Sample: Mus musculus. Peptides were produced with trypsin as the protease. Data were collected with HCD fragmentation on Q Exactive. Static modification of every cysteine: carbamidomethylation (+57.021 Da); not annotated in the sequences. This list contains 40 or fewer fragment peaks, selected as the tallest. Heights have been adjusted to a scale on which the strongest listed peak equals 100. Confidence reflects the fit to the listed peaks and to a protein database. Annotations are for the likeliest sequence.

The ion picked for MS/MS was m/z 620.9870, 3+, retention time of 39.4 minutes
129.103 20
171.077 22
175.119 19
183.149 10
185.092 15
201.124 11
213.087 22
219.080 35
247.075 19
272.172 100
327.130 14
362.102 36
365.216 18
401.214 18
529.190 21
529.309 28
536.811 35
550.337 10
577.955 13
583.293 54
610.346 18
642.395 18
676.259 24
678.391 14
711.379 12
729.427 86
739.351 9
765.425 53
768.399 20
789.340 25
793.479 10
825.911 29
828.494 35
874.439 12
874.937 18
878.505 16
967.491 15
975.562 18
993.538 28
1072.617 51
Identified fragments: 175.119 is y1 | 183.149 is a2 | 185.092 is int PD-28 | 201.124 is int SL | 213.087 is int PD | 272.172 is y2 | 327.130 is int PDN | 365.216 is y6^2 | 401.214 is y3 | 529.190 is int PDNSD | 529.309 is y4 | 536.811 is y9^2 | 583.293 is y15^3 | 610.346 is y10^2 | 642.395 is y5 | 676.259 is int PDNSDF | 711.379 is y12^2 | 729.427 is y6 | 768.399 is y13^2 | 789.340 is b7 | 825.911 is y14^2 | 828.494 is y7 | 874.439 is y15^2 | 874.937 is y15^2 M+1 | 975.562 is y8 | 1072.617 is y9
Sequence: IPDNSDFPFVSLKEPR
Match probability: 0.99
Other contenders: none close
Formula: C85H129N21O26 | Share of listed intensity explained: 71% | Cleavages seen: 14 of 15 | Protein match: Round spermatid basic protein 1-like (Rsbn1l, D3Z0K6) | Protein positions: 295-310 | Observed mass: 1859.939 Da | Stretches of unproven order: S5-D6